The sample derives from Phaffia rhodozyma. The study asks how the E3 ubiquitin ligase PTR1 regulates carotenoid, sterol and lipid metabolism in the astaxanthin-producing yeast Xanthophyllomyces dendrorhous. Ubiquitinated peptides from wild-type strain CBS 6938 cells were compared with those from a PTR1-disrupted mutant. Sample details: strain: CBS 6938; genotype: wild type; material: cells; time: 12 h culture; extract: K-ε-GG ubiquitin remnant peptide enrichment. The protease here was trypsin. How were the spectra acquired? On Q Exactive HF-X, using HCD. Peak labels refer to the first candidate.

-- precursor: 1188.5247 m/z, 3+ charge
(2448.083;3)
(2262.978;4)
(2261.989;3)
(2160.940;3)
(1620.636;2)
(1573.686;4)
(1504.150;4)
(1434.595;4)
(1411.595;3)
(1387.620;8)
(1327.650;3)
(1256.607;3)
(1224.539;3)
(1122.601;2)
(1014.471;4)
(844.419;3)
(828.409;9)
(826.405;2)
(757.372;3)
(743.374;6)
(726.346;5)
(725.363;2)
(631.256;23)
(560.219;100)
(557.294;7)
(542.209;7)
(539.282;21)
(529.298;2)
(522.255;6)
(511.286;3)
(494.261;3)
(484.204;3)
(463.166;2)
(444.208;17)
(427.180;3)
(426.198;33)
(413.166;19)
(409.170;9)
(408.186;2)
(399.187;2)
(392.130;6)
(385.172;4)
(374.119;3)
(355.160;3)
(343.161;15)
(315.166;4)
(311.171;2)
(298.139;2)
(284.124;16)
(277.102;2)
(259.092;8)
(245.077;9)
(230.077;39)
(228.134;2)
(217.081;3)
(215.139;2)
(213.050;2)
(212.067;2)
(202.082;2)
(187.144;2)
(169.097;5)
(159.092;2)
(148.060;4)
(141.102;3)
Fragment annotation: 148.06 = y1 +E, 277.10 = y2 +E, 392.13 = y3 +D, 463.17 = y4 +A, 560.22 = y5 +P, 631.26 = y6 +A, 1387.62 = y13, 1573.69 = y15 +GE, 1504.15 = y26^2, 230.08 = b2 +DN, 343.16 = b3 +L, 444.21 = b4 +T, 557.29 = b5 +L, 743.37 = b6 +W, 844.42 = b7 +T, 259.09 = y2-H2O, 374.12 = y3-H2O, 542.21 = y5-H2O, 212.07 = b2-H2O, 213.05 = b2-NH3, 426.20 = b4-H2O, 427.18 = b4-NH3, 539.28 = b5-H2O, 725.36 = b6-H2O, 726.35 = b6-NH3, 826.41 = b7-H2O, 202.08 = a2, 315.17 = a3, 529.30 = a5, 141.10 = internal-AP-CO, 169.10 = internal-AP, 187.14 = internal-LT-CO, 215.14 = internal-LT, 217.08 = internal-DE-CO, 228.13 = internal-NL, 245.08 = internal-DE, 284.12 = internal-GEP, 311.17 = internal-AAPA, 355.16 = internal-APAD, 385.17 = internal-GEPT, 413.17 = internal-PADE, 159.09 = imm W
Match: DNLTLWTSDMQENEAK[+114.0429]GEPTKEETAAPADEE [firm, 98%]
Mods: a diglycine remnant of ubiquitin on K16; Explained intensity: 84%; Cleavages seen: 14 of 30; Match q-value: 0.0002; Protein: 14-3-3 protein (A0A0F7STT2); Location: 275-305; Order taken from the database: D1-N2, S8-K16, G17-E18, P19-A25